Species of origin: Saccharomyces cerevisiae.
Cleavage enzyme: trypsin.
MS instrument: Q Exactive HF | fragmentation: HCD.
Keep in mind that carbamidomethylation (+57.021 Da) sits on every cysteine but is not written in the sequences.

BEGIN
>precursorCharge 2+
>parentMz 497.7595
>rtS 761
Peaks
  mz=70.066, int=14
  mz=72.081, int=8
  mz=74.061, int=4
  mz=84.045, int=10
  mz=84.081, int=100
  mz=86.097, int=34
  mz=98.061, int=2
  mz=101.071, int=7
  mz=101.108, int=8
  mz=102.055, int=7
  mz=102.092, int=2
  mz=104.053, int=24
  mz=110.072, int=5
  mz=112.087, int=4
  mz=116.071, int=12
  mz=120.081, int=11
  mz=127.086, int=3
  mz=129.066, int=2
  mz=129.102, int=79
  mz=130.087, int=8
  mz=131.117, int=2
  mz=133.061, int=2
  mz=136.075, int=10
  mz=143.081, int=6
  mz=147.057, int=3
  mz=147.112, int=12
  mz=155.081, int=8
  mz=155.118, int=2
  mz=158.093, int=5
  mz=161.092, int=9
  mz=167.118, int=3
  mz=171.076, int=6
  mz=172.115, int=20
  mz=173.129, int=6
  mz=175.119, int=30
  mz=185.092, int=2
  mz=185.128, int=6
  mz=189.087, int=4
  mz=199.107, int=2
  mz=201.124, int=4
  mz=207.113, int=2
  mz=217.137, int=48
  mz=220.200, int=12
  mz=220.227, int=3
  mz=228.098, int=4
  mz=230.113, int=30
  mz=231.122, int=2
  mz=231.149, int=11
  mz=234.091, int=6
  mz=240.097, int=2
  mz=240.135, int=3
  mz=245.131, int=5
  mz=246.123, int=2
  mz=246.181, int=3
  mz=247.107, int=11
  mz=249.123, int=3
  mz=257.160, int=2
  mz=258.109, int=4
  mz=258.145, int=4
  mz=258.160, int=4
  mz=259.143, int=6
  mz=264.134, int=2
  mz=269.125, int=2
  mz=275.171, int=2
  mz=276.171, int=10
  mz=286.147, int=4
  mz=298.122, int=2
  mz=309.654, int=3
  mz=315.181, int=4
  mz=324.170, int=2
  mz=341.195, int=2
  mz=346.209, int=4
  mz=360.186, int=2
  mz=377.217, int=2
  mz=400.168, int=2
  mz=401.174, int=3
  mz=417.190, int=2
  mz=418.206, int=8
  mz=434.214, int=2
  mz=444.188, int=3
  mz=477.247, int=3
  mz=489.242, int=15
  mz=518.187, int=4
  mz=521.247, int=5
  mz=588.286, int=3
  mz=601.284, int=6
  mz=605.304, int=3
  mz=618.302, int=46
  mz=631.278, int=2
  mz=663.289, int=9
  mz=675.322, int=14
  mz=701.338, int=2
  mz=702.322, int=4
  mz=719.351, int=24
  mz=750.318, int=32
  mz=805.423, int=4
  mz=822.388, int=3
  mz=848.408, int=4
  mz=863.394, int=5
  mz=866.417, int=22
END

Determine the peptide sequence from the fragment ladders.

The precursor ion (m/z 497.7595, charge 2+) has a neutral mass of 993.504 Da.

y ions read from the C-terminal end; the starting point is water plus a proton (19.018):
y1 175.119: +156.101 = R
y3 434.214: +259.095 = a gap consistent with C(+57.02) + V, or M + Q
y4 521.247: +87.033 = S
y5 618.302: +97.055 = P
y6 719.351: +101.049 = T
y7 866.417: +147.066 = F
Subtract the last y ion from the whole peptide (MH+): 128.09 = K

Here is the b series, read from the N-terminus and starting from a proton (1.007):
b2 276.171: +275.164 = a gap consistent with F + K
b3 377.217: +101.046 = T

These singly charged ions give only part of the sequence: KFTPS[259.095 Da]R.

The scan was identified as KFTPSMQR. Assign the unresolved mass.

259.095: MQ, 259.099 by calculation
The whole peptide comes to 993.507 Da, against 993.504 measured.

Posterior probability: 0.99
Fragment annotation: {"P immonium": 70.066, "T immonium": 74.061, "Q-NH3 immonium": 84.045, "K-NH3 immonium": 84.081, "Q immonium": 101.071, "a_1+": 101.108, "M immonium": 104.053, "R-NH3 immonium": 112.087, "F immonium": 120.081, "y_1-NH3+": 158.093, "y_1+": 175.119, "b_2-H2O+": 258.160, "b_2-NH3+": 259.143, "b_2+": 276.171, "y_2-NH3+": 286.147, "y_5++": 309.654, "b_3-NH3+": 360.186, "b_3+": 377.217, "y_3-NH3+": 417.190, "y_3+": 434.214, "int(PSMQ)": 444.188, "precursor-NH3++": 489.242, "y_4+": 521.247, "y_5-NH3+": 601.284, "y_5+": 618.302, "b_6-NH3+": 675.322, "y_6-H2O+": 701.338, "y_6-NH3+": 702.322, "y_6+": 719.351, "y_7-H2O+": 848.408, "y_7+": 866.417}